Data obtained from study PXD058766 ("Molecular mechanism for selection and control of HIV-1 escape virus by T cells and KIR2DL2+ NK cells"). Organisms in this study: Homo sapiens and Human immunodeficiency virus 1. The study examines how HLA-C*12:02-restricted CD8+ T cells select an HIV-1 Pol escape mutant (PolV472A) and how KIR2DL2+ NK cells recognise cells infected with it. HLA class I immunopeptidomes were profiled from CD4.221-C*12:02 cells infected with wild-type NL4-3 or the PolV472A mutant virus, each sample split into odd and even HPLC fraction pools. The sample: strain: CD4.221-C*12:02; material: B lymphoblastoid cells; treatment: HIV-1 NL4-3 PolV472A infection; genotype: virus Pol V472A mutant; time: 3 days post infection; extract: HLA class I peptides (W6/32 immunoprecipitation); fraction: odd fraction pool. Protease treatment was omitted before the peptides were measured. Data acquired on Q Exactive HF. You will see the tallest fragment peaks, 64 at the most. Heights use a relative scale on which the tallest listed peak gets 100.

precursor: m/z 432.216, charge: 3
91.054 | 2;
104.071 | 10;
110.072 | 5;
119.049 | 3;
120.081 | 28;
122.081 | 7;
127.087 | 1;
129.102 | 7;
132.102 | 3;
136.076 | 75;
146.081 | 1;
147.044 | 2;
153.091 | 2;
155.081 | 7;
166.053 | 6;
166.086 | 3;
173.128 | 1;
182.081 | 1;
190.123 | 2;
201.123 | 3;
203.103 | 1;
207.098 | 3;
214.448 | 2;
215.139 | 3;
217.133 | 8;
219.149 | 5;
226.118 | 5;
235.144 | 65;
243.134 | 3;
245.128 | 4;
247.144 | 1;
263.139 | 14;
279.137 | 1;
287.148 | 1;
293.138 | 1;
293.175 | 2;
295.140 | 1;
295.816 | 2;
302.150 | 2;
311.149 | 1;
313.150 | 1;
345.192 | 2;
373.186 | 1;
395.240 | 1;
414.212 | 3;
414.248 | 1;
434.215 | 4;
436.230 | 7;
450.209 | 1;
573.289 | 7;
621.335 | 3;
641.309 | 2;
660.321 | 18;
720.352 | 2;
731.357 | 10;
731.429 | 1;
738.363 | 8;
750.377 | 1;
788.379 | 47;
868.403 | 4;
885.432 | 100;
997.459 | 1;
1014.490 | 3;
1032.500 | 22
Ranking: {"YVFPGASHNRF": 0.99}
PTMs: none
Formula: C61H83N17O15
Monoisotopic mass: 1293.6255 Da
Explained intensity: 81%
Backbone bonds with an ion: 8 of 10
Species: Homo sapiens
Order not shown by the fragments: Y1-V2, N9-R10
Peak assignments: 110.072 = H immonium | 120.081 = F immonium | 127.087 = internal-PG-CO | 136.076 = Y immonium | 155.081 = internal-PG | 166.086 = y1 | 219.149 = internal-VF-CO | 226.118 = internal-PGA | 235.144 = a2 | 245.128 = b2-H2O | 247.144 = internal-VF | 263.139 = b2 | 287.148 = y4^2+ | 295.816 = y8^3+ | 302.150 = internal-FPG | 313.150 = internal-PGAS | 373.186 = internal-FPGA | 434.215 = y8-H2O^2+ | 436.230 = y3 | 450.209 = internal-PGASH | 573.289 = y4 | 660.321 = y5 | 731.357 = y6 | 788.379 = y7 | 868.403 = y8-NH3 | 885.432 = y8 | 1014.490 = y9-H2O | 1032.500 = y9